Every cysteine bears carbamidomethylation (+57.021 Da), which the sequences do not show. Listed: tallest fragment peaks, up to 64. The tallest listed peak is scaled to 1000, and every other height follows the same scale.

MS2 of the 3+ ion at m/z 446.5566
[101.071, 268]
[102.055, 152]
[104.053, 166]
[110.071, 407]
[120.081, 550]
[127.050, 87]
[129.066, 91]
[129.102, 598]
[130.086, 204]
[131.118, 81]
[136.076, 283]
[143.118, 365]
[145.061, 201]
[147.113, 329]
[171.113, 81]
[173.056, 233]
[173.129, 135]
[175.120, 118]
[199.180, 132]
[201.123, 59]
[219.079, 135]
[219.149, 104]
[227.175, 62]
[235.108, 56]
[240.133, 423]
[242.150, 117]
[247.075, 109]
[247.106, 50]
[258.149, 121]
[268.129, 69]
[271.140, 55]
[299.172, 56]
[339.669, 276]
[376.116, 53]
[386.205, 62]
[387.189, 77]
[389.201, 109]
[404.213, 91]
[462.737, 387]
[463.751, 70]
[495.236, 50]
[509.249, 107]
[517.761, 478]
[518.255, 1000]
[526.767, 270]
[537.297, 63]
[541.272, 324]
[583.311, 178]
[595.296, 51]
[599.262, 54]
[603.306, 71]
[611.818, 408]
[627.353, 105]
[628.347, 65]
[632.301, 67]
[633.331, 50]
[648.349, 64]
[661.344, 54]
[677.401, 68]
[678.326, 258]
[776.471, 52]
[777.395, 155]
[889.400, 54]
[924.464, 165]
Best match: N(+0.98)GLQFVHHQEK
Chance of being right: 0.99
PTMs: deamidation on N1
Theoretical neutral mass: 1336.6524 Da
Mass error: -3.3 ppm
From protein: Ribosomal protein L11 methyltransferase (prmA, A0AB37M4S3)
Protein positions: 260-270
Measured neutral mass: 1336.648 Da
Ion assignments: 518.255 y8-NH3(2+), 129.102 y1-H2O, 120.081 F immonium, 517.761 y8-H2O(2+), 611.818 y10(2+), 110.071 H immonium, 462.737 y7(2+), 143.118 internal GL-CO, 147.113 y1, 541.272 y4, 339.669 y5(2+), 526.767 y8(2+), 101.071 Q immonium, 678.326 y5, 173.056 b2, 130.086 y1-NH3, 145.061 a2, 583.311 y9(2+), 924.464 y7, 777.395 y6, 102.055 E immonium, 242.150 internal LQ, 389.201 y6(2+), 404.213 y3, 171.113 internal GL, 387.189 y3-NH3, 603.306 y10-NH3(2+), 268.129 b3-H2O, 386.205 y3-H2O, 299.172 internal GLQ, 271.140 y4(2+)

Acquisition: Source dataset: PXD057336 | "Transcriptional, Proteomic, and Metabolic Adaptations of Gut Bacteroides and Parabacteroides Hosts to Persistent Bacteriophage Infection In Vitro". Pellets and lyophilized supernatants were lysed in SDS/TEAB, reduced with DTT, alkylated with IAA and trypsin-digested on S-Trap columns. 1D nanoLC-MS/MS ran on a 75 cm C18 column with a 140 min gradient on an Orbitrap Exploris 480, top-15 DDA. Digested with trypsin. Instrument = Orbitrap Exploris 480; fragmentation = HCD.